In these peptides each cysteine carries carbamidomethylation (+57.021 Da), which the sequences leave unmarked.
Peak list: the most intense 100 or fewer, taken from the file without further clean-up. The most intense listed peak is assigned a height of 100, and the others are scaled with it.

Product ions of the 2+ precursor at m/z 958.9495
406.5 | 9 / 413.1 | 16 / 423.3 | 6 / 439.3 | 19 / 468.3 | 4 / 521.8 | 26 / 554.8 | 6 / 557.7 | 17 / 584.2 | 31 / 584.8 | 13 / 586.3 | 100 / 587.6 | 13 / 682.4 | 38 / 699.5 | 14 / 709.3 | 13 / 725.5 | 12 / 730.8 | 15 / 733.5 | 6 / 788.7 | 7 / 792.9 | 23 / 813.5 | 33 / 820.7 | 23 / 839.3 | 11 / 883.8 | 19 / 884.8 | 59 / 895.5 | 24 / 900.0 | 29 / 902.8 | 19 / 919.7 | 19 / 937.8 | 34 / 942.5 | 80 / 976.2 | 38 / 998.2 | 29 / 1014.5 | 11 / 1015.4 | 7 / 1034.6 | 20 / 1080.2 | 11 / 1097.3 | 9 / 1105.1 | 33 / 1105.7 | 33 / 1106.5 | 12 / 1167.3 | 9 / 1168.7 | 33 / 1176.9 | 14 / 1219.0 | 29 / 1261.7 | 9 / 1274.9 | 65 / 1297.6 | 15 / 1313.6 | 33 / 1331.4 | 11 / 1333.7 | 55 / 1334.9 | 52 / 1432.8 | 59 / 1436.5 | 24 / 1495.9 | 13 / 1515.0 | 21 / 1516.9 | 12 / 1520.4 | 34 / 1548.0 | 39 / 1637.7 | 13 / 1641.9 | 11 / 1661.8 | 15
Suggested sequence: (+26)-TQNDVDIADVAYYFEK
Reliability: 80%
Explained peaks:
  423.3 y3+
  468.3 b4-NH3+
  584.2 b5+
  586.3 y4+
  682.4 b6-NH3+
  699.5 b6+
  820.7 y6+
  895.5 y15++
  919.7 y7+
  1034.6 y8+
  1105.7 y9+
  1106.5 y9+ isotope
  1168.7 b11+
  1313.6 b12-H2O+
  1333.7 y11+
  1334.9 y11+ isotope
  1432.8 y12+
  1548.0 y13+
  1641.9 b14+
  1661.8 y14+

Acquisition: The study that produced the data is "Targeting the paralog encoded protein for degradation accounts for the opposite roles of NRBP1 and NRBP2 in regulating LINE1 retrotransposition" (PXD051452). Sample: Homo sapiens. Sample conditions: strain: MCF-7; material: cells; extract: immunoprecipitate, in-gel trypsin digest. The proteins underwent trypsin digestion. Fragment m/z values are accurate only to about 0.5.